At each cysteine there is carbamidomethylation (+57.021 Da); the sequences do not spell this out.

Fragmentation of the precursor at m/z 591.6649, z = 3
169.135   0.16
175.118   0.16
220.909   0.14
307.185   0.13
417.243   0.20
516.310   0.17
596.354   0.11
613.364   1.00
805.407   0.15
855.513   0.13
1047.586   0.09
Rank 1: AFDKIETLELPVIER (good, 90%)
Mods: none; Mass error: +0.5 ppm; Bonds covered: 5 of 14; Protein's organism: Streptococcus pneumoniae
Fragment matches:
m/z 175.118: y1
m/z 307.185: y5++
m/z 417.243: y3
m/z 516.310: y4
m/z 613.364: y5
m/z 805.407: b7

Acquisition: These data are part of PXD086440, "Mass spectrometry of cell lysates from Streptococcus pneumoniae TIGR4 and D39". Species in the dataset: Streptococcus pneumoniae TIGR4 and Streptococcus pneumoniae D39. Sample conditions: strain: D39; genotype: wild type; material: cell lysate; extract: size-exclusion fractions 4-5, >10 kDa, SDS-PAGE band. Enzyme: trypsin. Instrument = Q Exactive HF.